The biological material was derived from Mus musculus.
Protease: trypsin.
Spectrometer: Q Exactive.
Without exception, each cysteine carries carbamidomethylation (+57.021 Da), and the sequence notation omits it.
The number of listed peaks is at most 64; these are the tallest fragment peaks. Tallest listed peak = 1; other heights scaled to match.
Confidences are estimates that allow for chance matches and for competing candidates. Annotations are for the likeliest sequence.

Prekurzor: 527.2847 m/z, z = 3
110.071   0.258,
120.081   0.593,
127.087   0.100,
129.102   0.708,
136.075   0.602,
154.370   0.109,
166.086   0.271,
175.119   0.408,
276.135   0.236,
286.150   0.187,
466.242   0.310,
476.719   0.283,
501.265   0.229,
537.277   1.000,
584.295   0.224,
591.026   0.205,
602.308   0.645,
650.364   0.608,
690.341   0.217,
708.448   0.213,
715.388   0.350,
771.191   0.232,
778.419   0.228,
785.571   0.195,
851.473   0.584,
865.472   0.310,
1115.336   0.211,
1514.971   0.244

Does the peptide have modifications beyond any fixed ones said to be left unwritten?
No, there is none to report.

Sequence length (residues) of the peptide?
Residue count: 13.

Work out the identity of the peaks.
y1 at 175.119 | y3 at 466.242 | y4 at 537.277 | y5 at 650.364 | y6 at 778.419 | b4 at 501.265 | b5 at 602.308 | b6 at 715.388 | y2-NH3 at 286.150 | b5-H2O at 584.295 | imm(Y) at 136.075

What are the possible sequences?
1) RCLATLSQIAYQR - 0.99